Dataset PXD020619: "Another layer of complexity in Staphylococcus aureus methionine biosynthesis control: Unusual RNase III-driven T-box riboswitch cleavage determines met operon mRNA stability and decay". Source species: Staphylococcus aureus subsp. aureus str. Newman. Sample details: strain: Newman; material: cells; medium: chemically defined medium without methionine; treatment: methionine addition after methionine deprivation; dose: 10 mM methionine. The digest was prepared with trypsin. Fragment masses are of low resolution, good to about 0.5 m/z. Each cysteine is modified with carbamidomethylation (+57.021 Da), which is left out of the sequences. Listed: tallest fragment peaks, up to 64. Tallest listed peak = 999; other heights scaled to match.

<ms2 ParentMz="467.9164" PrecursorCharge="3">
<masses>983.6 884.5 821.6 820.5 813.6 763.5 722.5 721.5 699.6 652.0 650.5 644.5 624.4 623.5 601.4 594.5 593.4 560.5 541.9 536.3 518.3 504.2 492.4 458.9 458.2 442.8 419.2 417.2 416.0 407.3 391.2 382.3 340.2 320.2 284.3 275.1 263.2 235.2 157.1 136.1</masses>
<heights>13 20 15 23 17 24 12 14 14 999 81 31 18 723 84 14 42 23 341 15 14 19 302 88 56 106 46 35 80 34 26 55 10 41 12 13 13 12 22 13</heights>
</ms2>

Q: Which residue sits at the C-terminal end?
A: K, lysine.

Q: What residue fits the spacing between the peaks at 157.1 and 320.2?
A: Taking the difference yields 163.1, in agreement with tyrosine (Y), residue mass 163.1.

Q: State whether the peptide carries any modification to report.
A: No, nothing to report.

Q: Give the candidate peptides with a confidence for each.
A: {"VGYVVASEHAIEK": "confident, 99%"}

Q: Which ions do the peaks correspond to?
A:
407.3 → y7²⁺
884.5 → y8
442.8 → y8²⁺
492.4 → y9²⁺
541.9 → y10²⁺
623.5 → y11²⁺
416.0 → y11³⁺
652.0 → y12²⁺
157.1 → b2
320.2 → b3
419.2 → b4
391.2 → a4

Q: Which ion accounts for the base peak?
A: The peak at m/z 652.0 is y12²⁺: the last 12 residues (GYVVASEHAIEK), charge 2+.